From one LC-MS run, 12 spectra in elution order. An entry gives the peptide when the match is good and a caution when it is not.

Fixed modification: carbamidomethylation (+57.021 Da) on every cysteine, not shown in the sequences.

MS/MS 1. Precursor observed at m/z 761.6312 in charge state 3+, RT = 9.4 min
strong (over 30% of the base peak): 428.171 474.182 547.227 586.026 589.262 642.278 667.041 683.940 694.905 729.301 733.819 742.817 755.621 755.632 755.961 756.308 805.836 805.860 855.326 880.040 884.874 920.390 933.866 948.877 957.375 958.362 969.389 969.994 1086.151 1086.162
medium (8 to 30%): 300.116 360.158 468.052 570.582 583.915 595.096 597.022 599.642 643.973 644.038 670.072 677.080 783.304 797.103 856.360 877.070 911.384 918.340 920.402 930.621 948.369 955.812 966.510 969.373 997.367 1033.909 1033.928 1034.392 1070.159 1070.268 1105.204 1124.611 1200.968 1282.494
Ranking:
  ESEAGTGSSEHEDGEREGS[+79.9663]PR	0.40
  ESEAGTGSS[+79.9663]EHEDGEREGSPR	0.25
  ESEAGTGS[+79.9663]SEHEDGEREGSPR	0.25
The site of the modification is ambiguous.
Identified fragments (best match): 474.18 = b5, 733.82 = y13-H3PO4²⁺, 755.63 = precursor-H2O³⁺, 755.96 = precursor-NH3³⁺, 805.84 = y15-H3PO4²⁺, 856.36 = y16-H3PO4²⁺, 884.87 = y17-H3PO4²⁺, 920.40 = y18-H3PO4²⁺, 933.87 = y17²⁺, 957.38 = b19-H3PO4²⁺, 969.39 = y18²⁺, 997.37 = b19-H2O²⁺, 1033.91 = y19²⁺

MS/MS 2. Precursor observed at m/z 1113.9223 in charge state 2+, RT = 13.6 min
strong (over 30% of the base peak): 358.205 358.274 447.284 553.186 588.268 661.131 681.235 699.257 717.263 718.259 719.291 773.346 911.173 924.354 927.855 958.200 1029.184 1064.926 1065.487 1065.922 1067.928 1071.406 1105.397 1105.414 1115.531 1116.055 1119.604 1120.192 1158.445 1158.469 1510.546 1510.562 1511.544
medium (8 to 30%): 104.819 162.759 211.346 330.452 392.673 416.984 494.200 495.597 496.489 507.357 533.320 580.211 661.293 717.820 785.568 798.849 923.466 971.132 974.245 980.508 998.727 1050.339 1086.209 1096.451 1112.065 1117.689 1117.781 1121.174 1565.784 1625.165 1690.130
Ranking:
  NEENTEPGAES[+79.9663]SENADDPNK	0.55
  NEENTEPGAESS[+79.9663]ENADDPNK	0.35
The site of the modification is ambiguous.
Identified fragments (best match): 358.21 = y3, 588.27 = y5, 699.26 = b6-H2O, 717.26 = b6, 773.35 = y7, 924.35 = b9-H2O, 927.86 = y17²⁺, 1064.93 = precursor-H3PO4²⁺, 1071.41 = b10, 1105.40 = precursor-NH3²⁺, 1510.56 = y14

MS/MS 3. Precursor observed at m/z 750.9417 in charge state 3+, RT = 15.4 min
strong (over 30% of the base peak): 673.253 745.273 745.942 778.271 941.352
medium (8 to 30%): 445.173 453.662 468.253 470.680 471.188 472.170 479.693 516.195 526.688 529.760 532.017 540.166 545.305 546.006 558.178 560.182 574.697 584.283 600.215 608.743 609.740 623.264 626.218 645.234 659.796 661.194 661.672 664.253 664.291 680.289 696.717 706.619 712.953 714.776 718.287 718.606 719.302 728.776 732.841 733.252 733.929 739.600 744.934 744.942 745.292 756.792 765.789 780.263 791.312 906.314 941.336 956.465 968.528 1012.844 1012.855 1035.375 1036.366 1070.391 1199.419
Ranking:
  QVTRDY[+79.9663]DEEEQGYDS[+79.9663]EK	0.80
  QVTRDY[+79.9663]DEEEQGY[+79.9663]DSEK	0.10
The site of the modification is ambiguous.
Identified fragments (best match): 453.66 = y7²⁺, 468.25 = b4-NH3, 470.68 = b7-H2O²⁺, 479.69 = b7²⁺, 516.20 = internal-EEEQ, 540.17 = y4-H2O, 558.18 = y4, 600.22 = b9-NH3²⁺, 623.26 = y5-H3PO4, 664.25 = b10-H2O²⁺, 673.25 = b10²⁺, 680.29 = y6-H3PO4, 718.29 = precursor-H3PO4³⁺, 728.78 = b11-NH3²⁺, 744.94 = precursor-H2O³⁺, 745.27 = precursor-NH3³⁺, 756.79 = b12-H2O²⁺, 765.79 = b12²⁺, 778.27 = y6, 906.31 = y7, 941.34 = b7-NH3, 1035.38 = y8, 1070.39 = b8-NH3, 1199.42 = b9-NH3

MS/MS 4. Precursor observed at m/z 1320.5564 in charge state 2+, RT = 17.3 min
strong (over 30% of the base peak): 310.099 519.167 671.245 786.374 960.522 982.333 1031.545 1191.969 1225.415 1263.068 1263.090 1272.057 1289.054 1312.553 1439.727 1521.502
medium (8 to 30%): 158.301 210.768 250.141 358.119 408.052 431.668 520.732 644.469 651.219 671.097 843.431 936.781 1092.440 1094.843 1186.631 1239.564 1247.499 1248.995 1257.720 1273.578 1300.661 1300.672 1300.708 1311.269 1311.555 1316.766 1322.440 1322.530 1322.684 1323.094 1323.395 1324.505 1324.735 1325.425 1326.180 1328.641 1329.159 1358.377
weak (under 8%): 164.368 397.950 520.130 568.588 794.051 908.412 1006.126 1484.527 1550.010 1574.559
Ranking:
  M[+15.9949]AEESSSSSSSSS[+79.9663]PTAATSQQQQLK	0.35
  M[+15.9949]AEESSSSSSSS[+79.9663]SPTAATSQQQQLK	0.10
  M[+15.9949]AEESSSSSSS[+79.9663]SSPTAATSQQQQLK	0.05
The site of the modification is ambiguous.
Identified fragments (best match): 651.22 = b6, 908.41 = y17²⁺, 960.52 = y8, 1031.55 = y9, 1300.67 = y12, 1311.56 = precursor-H2O²⁺

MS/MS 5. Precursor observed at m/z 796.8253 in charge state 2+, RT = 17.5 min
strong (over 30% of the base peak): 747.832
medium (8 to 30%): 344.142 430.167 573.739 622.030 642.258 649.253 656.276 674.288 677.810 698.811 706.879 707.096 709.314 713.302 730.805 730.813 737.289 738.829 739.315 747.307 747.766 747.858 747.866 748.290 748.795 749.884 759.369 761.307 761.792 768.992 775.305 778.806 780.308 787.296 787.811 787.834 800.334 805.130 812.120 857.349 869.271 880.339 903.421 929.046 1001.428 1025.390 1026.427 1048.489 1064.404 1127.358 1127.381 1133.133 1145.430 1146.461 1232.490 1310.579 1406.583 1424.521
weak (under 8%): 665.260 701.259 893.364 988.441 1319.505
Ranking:
  WSSSGSGSGSGSGS[+79.9663]LGR	0.75
  WSSSGSGSGSGS[+79.9663]GSLGR	0.25
The site of the modification is ambiguous.
Identified fragments (best match): 430.17 = b4-H2O, 649.25 = b7, 656.28 = y6, 713.30 = y7, 747.83 = precursor-H3PO4²⁺, 759.37 = y9-H3PO4, 775.31 = b9-H2O, 787.81 = precursor-H2O²⁺, 800.33 = y8, 857.35 = y9, 880.34 = b10, 903.42 = y11-H3PO4, 1232.49 = y14, 1319.51 = y15

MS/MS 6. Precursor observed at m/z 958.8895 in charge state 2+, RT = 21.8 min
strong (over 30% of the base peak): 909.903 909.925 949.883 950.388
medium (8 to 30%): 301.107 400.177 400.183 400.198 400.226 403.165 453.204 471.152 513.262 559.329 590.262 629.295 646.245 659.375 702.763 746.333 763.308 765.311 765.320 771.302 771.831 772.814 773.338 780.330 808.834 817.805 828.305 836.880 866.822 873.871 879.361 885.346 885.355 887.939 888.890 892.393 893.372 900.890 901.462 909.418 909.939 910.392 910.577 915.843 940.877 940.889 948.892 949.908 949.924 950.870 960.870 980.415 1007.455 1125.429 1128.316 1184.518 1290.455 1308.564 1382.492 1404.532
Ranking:
  DGQVINET[+79.9663]SQHHDDLE	0.80
  DGQVINETS[+79.9663]QHHDDLE	0.20
The site of the modification is ambiguous.
Identified fragments (best match): 400.18 = b4, 513.26 = b5, 702.76 = y11²⁺, 765.32 = y6, 771.30 = b13²⁺, 808.83 = y13²⁺, 885.36 = b15²⁺, 893.37 = y7, 909.90 = precursor-H3PO4²⁺, 949.88 = precursor-H2O²⁺, 950.39 = precursor-NH3²⁺, 980.42 = y8, 1290.46 = y10, 1404.53 = y11

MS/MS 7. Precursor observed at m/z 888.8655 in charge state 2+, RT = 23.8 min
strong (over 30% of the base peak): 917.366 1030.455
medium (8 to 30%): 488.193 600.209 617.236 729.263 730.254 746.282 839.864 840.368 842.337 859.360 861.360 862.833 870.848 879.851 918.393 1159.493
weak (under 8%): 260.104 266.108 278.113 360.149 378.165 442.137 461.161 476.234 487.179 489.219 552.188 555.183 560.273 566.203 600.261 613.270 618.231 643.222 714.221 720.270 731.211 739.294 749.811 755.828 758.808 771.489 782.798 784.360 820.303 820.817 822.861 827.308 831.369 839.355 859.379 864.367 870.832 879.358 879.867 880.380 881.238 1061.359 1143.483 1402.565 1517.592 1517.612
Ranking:
  [+42.0106]-M[+15.9949]WICPGGGGGGGGGGGGGDR	0.60
Identified fragments: 489.22 = b3, 842.34 = b7-H2O, 879.85 = precursor-H2O²⁺, 917.37 = b8

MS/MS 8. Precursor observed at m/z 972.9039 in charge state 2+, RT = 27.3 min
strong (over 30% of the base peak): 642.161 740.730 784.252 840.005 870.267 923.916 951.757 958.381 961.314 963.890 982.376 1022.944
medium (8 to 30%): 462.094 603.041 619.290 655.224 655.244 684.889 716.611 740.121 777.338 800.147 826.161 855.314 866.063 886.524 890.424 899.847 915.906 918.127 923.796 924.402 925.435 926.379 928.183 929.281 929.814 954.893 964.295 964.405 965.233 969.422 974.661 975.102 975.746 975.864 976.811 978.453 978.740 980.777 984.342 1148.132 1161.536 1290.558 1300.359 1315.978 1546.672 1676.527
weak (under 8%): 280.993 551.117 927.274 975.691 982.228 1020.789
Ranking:
  KETES[+79.9663]EAEDNLDDLEK	0.60
  KET[+79.9663]ESEAEDNLDDLEK	0.25
The site of the modification is ambiguous.
Identified fragments (best match): 619.29 = y5, 655.22 = b5, 655.24 = b11-NH3²⁺, 855.31 = b7, 899.85 = b15²⁺, 923.92 = precursor-H3PO4²⁺, 963.89 = precursor-H2O²⁺, 964.41 = precursor-NH3²⁺, 984.34 = b8, 1161.54 = y10, 1290.56 = y11

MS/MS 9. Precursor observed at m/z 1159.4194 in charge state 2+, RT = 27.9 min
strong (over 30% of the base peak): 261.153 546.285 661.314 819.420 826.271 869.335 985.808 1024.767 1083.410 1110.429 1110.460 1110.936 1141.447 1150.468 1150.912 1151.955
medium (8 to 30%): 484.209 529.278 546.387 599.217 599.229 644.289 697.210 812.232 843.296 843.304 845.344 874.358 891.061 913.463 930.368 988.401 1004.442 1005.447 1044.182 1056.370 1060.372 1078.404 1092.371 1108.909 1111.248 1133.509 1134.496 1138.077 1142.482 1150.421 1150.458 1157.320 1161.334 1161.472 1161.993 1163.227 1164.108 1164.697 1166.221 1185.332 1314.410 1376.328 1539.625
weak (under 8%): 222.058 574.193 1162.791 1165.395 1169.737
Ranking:
  DGS[+79.9663]LEDDEDEEDDLDEGVGGK	0.90
Identified fragments: 261.15 = y3, 484.21 = b5-H3PO4, 546.29 = y6, 599.23 = b6-H3PO4, 644.29 = y7-NH3, 661.31 = y7, 697.21 = b6, 812.23 = b7, 843.30 = b8-H3PO4, 1004.44 = y10, 1110.43 = precursor-H3PO4²⁺, 1133.51 = y11, 1150.42 = precursor-H2O²⁺, 1150.91 = precursor-NH3²⁺, 1185.33 = b10, 1314.41 = b11

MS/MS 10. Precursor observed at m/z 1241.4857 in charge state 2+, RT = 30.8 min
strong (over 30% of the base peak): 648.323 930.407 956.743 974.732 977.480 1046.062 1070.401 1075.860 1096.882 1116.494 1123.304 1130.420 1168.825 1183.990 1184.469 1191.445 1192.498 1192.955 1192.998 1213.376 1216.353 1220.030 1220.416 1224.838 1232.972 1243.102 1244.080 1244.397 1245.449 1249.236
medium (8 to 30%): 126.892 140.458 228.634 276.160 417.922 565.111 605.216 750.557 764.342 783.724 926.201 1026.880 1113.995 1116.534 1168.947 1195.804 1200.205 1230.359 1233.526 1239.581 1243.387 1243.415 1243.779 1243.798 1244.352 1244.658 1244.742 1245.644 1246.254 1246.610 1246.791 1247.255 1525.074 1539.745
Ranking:
  DLGS[+79.9663]TEDGDGTDDFLTDKEDEK	0.40
  DLGST[+79.9663]EDGDGTDDFLTDKEDEK	0.10
  DLGSTEDGDGT[+79.9663]DDFLTDKEDEK	0.05
The site of the modification is ambiguous.
Identified fragments (best match): 276.16 = y2, 648.32 = y5, 977.48 = y8, 1183.99 = y21²⁺, 1192.50 = precursor-H3PO4²⁺, 1193.00 = precursor-H3PO4²⁺+i, 1232.97 = precursor-NH3²⁺, 1239.58 = y10, 1243.39 = b12

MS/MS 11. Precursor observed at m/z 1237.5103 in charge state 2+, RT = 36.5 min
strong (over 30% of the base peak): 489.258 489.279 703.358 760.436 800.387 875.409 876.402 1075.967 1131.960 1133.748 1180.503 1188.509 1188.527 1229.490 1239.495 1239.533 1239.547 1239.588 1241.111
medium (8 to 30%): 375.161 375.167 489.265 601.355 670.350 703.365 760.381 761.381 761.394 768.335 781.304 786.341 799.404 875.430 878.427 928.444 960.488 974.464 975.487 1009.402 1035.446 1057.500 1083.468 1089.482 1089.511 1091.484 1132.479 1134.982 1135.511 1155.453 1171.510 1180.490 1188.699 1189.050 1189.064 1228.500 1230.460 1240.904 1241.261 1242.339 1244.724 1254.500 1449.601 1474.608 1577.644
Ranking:
  NPYLLS[+79.9663]EEEDDDVDGDVNVEK	0.99
Identified fragments: 375.17 = b3, 489.27 = y4, 670.35 = b6-H3PO4, 703.37 = y6, 760.38 = y7, 768.34 = b6, 799.40 = b7-H3PO4, 875.41 = y8, 928.44 = b8-H3PO4, 974.46 = y9, 1009.40 = b8-NH3, 1057.50 = b9-H3PO4, 1089.51 = y10, 1131.96 = y19²⁺, 1155.45 = b9, 1180.49 = y20²⁺, 1188.53 = precursor-H3PO4²⁺, 1228.50 = precursor-H2O²⁺, 1577.64 = y14

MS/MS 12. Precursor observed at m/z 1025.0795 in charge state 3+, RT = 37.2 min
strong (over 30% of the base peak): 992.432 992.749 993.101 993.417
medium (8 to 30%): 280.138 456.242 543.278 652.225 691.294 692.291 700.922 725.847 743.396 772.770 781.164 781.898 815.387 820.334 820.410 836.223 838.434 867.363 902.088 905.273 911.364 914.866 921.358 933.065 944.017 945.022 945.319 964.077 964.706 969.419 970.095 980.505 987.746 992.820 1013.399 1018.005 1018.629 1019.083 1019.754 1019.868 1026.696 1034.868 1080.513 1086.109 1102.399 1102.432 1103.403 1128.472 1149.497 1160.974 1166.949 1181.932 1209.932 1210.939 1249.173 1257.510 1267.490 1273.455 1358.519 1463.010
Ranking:
  ALEAASLSQHPPSLCIS[+79.9663]DS[+79.9663]EEEEEER	0.50
  ALEAASLSQHPPS[+79.9663]LCIS[+79.9663]DSEEEEEER	0.10
  ALEAASLS[+79.9663]QHPPSLCIS[+79.9663]DSEEEEEER	0.10
  ALEAASLSQHPPS[+79.9663]LCISDS[+79.9663]EEEEEER	0.05
The site of the modification is ambiguous.
Identified fragments (best match): 456.24 = b5, 543.28 = b6, 691.29 = y5, 743.40 = b8, 781.90 = b15²⁺, 820.33 = y6, 838.43 = b16²⁺, 992.43 = precursor-H3PO4³⁺, 1019.08 = precursor-H2O³⁺

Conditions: Taxon: Homo sapiens. The sample: strain: HEK293T; material: cell lysate; extract: TiO2 phosphopeptide enrichment. Protease used: trypsin.